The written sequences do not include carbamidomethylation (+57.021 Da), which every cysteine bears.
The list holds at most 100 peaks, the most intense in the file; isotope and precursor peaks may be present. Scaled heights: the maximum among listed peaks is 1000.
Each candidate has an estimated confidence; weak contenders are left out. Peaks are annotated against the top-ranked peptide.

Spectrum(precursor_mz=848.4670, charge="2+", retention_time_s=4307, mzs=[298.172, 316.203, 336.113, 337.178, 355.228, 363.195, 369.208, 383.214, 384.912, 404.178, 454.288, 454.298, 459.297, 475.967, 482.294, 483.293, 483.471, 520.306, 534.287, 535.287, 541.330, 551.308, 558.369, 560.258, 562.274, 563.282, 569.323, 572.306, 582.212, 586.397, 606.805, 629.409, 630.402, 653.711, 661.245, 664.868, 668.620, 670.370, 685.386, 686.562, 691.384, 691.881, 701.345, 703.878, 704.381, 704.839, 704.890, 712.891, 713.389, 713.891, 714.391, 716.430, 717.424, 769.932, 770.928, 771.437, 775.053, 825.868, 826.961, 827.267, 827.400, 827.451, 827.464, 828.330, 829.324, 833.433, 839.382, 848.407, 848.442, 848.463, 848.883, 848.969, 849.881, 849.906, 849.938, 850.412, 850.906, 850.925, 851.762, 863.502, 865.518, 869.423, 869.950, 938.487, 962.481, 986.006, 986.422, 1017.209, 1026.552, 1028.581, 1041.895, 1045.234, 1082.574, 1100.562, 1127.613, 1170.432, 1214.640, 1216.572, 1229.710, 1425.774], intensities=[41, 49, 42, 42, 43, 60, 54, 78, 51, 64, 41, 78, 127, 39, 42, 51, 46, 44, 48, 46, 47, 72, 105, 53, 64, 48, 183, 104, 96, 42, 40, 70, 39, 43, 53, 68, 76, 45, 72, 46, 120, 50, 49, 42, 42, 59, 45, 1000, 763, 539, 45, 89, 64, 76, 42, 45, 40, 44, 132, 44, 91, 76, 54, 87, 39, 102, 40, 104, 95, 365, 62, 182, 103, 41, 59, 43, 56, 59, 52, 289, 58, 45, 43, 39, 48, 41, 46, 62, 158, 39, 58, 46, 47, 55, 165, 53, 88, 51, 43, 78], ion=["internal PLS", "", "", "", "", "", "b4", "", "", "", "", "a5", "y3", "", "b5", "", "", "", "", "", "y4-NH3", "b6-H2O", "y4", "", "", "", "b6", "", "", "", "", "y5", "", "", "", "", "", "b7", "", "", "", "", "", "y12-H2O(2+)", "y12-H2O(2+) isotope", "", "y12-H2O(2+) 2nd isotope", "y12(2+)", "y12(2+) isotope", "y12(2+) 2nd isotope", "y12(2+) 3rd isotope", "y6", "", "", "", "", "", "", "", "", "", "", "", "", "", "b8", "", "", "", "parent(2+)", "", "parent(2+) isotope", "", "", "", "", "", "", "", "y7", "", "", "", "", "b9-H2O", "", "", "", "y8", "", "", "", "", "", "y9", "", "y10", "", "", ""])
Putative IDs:
1. TGLPLSTYFSAVK(carb)LR | 90%
Modifications: carbamylation on K13 | Chemical formula: C78H126N20O22 | Calculated mass: 1694.9356 Da | Precursor mass error: -9.5 ppm | Cleavages seen: 10 of 14 | Precursor neutral mass: 1694.919 Da | Order taken from the database: T1-L3, K13-R15

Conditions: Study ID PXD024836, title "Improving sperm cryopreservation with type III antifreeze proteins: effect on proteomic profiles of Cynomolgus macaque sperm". Proteins were subjected to digestion with trypsin. Acquisition instrument: timsTOF Pro.